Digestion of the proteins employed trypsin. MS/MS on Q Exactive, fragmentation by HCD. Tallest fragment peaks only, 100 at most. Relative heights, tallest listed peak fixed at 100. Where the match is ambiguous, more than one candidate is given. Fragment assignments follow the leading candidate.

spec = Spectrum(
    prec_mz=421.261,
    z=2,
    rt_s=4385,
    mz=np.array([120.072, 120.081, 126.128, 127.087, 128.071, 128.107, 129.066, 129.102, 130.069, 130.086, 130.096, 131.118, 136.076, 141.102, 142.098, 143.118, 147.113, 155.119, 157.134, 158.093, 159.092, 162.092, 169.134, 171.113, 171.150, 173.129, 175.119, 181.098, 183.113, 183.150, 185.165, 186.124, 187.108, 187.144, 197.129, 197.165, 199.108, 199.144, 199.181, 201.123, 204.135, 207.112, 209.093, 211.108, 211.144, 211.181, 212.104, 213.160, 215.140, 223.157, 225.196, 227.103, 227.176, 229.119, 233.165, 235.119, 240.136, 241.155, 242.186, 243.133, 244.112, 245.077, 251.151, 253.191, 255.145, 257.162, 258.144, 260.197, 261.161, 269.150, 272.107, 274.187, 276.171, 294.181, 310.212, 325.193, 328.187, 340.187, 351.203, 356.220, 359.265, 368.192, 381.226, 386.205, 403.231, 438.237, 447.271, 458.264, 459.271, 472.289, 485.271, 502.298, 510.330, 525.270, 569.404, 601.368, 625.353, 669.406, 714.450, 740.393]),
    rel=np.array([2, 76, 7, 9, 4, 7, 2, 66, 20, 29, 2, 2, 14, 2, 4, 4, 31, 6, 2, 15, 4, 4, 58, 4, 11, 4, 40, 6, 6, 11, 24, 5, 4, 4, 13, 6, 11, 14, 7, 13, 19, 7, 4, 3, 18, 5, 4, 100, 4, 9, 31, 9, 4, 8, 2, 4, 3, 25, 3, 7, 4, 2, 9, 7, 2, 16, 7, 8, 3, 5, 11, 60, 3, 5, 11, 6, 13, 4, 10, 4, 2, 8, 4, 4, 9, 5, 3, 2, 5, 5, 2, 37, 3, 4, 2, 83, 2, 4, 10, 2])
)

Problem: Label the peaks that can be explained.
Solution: {"y1+": 175.12, "y2+": 274.19, "y3+": 403.23, "y4+": 502.30, "y5+": 601.37, "y6+": 714.45, "b1+": 128.07, "b2+": 241.16, "y1-NH3+": 158.09, "y2-NH3+": 257.16, "y3-NH3+": 386.21, "y4-NH3+": 485.27, "a2+": 213.16, "internal VVE": 328.19}

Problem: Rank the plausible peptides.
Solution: [Delta:H(2)C(2)]-TIVVEVR, fairly confident, 90%

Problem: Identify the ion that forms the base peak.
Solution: The peak at m/z 213.160 is the ion a2+, which here means the first 2 residues (TI), charge 1+, minus CO.